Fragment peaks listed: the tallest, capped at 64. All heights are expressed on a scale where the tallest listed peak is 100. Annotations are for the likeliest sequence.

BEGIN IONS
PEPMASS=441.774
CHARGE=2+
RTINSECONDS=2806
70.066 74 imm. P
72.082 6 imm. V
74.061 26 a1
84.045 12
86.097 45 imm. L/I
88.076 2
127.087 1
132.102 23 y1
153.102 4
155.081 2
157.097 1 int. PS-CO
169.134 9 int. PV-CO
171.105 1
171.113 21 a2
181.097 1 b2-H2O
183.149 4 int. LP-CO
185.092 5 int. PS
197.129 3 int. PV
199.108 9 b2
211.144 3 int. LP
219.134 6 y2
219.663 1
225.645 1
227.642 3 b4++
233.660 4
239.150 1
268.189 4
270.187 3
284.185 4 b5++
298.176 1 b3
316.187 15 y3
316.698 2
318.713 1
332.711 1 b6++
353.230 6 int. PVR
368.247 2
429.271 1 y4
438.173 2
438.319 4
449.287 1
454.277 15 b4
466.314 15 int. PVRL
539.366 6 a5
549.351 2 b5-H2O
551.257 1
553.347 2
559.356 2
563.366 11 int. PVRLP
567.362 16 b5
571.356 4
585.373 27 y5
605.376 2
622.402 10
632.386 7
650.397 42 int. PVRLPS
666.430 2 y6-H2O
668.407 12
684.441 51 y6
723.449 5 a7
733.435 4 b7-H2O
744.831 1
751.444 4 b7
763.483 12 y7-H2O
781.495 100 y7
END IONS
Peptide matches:
  TPVRLPSI (0.99)
Modifications: none | Molecular formula: C40H71N11O11 | Calculated monoisotopic mass: 881.5335 Da | Protein: Interferon regulatory factor 1 (IRF1, P10914) | Neutral mass: 881.533 Da | Order not shown by the fragments: none

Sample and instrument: Biological source: Homo sapiens. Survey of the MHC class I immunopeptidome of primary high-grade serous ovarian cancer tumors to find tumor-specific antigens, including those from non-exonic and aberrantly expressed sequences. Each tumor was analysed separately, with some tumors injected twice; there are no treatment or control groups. Tumor homogenized in CHAPS lysis buffer; MHC class I peptides immunoprecipitated with W6/32 antibody beads, dried; nano-LC C18 56-min gradient on Q Exactive HF, data-dependent top-20 MS/MS. Conditions of this sample: material: ovarian tumor tissue; clinical group: high-grade serous ovarian carcinoma; extract: MHC class I immunoprecipitated peptides (W6/32). The peptides were not produced by a protease digestion step. MS/MS acquired on Q Exactive HF.